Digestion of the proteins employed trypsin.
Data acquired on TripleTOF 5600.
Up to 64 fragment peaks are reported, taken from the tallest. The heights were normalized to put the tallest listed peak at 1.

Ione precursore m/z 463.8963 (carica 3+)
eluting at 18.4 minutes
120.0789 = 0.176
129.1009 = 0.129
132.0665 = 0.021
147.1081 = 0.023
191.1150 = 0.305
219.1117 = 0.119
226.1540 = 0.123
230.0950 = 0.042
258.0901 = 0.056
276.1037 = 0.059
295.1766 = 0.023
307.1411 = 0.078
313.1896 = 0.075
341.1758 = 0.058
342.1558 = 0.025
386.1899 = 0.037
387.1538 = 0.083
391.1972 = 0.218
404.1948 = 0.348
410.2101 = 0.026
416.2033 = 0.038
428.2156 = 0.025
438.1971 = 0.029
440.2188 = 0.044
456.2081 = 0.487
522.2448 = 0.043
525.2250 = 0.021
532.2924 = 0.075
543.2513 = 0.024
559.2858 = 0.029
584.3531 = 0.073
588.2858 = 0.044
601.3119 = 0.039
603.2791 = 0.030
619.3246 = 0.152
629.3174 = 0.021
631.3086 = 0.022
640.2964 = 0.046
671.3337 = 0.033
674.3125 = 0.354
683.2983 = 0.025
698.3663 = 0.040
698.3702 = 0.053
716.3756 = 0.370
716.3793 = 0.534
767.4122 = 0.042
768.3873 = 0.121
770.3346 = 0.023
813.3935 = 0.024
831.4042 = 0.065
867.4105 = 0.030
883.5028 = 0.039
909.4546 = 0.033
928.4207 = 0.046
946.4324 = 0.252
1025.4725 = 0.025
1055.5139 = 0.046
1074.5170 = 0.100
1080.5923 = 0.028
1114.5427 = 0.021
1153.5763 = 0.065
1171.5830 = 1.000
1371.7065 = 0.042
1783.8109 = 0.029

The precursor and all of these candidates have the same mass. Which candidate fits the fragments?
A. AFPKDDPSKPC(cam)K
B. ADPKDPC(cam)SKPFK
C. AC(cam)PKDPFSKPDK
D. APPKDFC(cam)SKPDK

Option A: AFPKDDPSKPC(cam)K.

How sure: 99%
Fragment ions: 307.1411 -> y2+; 404.1948 -> y3+; 532.2924 -> y4+; 619.3246 -> y5+; 716.3756 -> y6+; 831.4042 -> y7+; 416.2033 -> y7++; 946.4324 -> y8+; 1074.5170 -> y9+; 1171.5830 -> y10+; 391.1972 -> y10+++; 440.2188 -> y11+++; 219.1117 -> b2+; 559.2858 -> b5+; 674.3125 -> b6+; 386.1899 -> b7++; 129.1009 -> y1-H2O+; 601.3119 -> y5-H2O+; 698.3663 -> y6-H2O+; 813.3935 -> y7-H2O+; 928.4207 -> y8-H2O+; 1153.5763 -> y10-H2O+; 191.1150 -> a2+; 226.1540 -> int(PK); 230.0950 -> int(PC(cam)-CO); 258.0901 -> int(PC(cam)); 428.2156 -> int(DPSK); 456.2081 -> int(PKDD); 640.2964 -> int(PKDDPS); 120.0789 -> imm. F